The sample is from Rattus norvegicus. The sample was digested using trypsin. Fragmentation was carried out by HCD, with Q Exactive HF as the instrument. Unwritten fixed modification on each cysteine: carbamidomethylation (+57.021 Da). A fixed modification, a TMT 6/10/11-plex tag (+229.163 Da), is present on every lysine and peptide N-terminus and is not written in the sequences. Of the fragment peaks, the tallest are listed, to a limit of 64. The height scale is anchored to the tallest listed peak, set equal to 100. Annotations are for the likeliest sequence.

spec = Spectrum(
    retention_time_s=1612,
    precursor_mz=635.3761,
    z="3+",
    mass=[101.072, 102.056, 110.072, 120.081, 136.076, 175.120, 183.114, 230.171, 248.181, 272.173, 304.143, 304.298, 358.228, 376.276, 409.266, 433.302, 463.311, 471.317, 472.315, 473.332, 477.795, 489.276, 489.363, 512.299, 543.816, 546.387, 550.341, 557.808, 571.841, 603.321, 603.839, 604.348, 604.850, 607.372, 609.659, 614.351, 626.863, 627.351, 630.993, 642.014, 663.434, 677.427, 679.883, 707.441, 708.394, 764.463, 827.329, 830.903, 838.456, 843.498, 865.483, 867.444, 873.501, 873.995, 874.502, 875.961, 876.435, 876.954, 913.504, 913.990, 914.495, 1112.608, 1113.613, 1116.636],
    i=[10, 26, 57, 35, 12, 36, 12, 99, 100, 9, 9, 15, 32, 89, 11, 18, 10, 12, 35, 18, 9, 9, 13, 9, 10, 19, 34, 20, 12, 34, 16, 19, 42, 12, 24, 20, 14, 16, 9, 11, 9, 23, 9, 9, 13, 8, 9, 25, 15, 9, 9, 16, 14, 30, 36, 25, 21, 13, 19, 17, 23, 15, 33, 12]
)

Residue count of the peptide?
A total of 10 residues.

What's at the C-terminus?
K, lysine.

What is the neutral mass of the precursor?
In daltons, 1903.106, from (m/z − 1.00728) × 3.

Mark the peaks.
y1 +K (376.276), y2 +I (489.363), y3 +G (546.387), y4 +M (677.427), b3++ +TKE (409.266), b4++ +H (477.795), b5++ +C (557.808), b6++ +L (614.351), b7++ +M (679.883), b8++ +G (708.394), imm(E) (102.056), imm(H) (110.072), intact tag (230.171)

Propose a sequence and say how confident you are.
- TKEHCLMGIK: 99%

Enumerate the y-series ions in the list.
y1, y2, y3 and y4.

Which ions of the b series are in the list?
b3, b4, b5, b6, b7 and b8.